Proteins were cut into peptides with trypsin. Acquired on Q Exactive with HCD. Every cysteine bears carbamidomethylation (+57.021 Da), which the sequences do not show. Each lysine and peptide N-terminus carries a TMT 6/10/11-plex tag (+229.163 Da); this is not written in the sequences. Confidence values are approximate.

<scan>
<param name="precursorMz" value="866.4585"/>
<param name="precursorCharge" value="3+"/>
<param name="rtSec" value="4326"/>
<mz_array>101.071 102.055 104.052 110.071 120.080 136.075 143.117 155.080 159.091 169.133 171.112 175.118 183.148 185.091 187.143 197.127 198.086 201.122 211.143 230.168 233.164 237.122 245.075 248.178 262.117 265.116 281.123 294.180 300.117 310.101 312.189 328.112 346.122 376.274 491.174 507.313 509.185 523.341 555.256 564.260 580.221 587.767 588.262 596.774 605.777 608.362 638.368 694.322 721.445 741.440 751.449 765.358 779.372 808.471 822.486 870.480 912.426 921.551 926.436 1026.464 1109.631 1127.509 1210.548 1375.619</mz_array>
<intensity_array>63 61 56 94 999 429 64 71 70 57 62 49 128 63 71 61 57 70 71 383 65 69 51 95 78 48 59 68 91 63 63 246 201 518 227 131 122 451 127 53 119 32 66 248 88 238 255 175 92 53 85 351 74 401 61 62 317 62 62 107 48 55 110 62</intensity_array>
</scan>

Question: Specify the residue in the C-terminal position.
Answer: Lysine (K)

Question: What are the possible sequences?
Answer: FSDDAFNTTFISTIGIDFK (confident, 99%)

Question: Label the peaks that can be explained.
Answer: imm(F) 120.080 | internal-IG-CO 143.117 | internal-IG 171.112 | internal-IS 201.122 | whole tag 230.168 | internal-FN 262.117 | y1 376.274 | y2 523.341 | y3 638.368 | b4 694.322 | y4 751.449 | b5 765.358 | y5 808.471 | b6 912.426 | y6 921.551 | b7 1026.464 | y8 1109.631 | b8 1127.509 | b9-H2O 1210.548 | b10 1375.619

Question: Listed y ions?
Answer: y1, y2, y3, y4, y5, y6 and y8.

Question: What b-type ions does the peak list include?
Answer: b4, b5, b6, b7, b8 and b10.